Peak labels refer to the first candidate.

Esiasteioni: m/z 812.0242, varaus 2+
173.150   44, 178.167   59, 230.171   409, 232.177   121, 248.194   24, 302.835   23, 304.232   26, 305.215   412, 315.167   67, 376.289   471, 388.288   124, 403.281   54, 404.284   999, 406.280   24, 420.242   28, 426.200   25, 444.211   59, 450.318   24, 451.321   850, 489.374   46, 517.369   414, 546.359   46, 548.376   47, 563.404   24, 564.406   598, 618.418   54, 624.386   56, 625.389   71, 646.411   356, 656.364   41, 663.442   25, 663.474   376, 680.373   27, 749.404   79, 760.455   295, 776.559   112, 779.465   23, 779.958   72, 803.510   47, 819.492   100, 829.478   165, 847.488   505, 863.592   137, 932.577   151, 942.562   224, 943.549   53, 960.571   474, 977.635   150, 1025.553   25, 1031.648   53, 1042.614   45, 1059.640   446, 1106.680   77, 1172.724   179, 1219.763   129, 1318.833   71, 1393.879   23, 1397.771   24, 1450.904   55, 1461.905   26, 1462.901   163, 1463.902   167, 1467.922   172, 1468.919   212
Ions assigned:
m/z 451.32: y1 +K(tmtpro)
m/z 564.41: y2 +L
m/z 663.47: y3 +V
m/z 776.56: y4 +L
m/z 863.59: y5 +S
m/z 977.64: y6 +N
m/z 1106.68: y7 +E
m/z 1219.76: y8 +L
m/z 404.28: b1 +(tmtpro)-V
m/z 517.37: b2 +L
m/z 646.41: b3 +E
m/z 760.46: b4 +N
m/z 847.49: b5 +S
m/z 960.57: b6 +L
m/z 1059.64: b7 +V
m/z 1172.72: b8 +L
m/z 829.48: b5-H2O
m/z 942.56: b6-H2O
m/z 943.55: b6-NH3
m/z 1042.61: b7-NH3
m/z 376.29: a1
m/z 489.37: a2
m/z 618.42: a3
m/z 819.49: a5
m/z 932.58: a6
m/z 1031.65: a7
m/z 803.51: prec-NH3^2
m/z 315.17: NSL internal
m/z 444.21: LENS internal
m/z 305.22: intact tag
Leading candidate: (tmtpro)-VLENSLVLK(tmtpro)
Est. probability: 0.99
Modified residues: a TMTpro tag on the N-terminus and a TMTpro tag on K9
Theoretical neutral mass: 1622.0264 Da
Precursor error: +4.6 ppm
Share of listed intensity explained: 77%
Bond coverage: 8 of 8
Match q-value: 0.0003
Observed mass: 1622.034 Da

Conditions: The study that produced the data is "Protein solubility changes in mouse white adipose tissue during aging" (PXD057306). This one is from Mus musculus. Sample conditions: run type: fraction series; material: white adipose tissue; fraction: basic pH reverse phase fraction 40. Protease used: trypsin. Tandem mass spectra were obtained on Q Exactive HF by means of HCD fragmentation.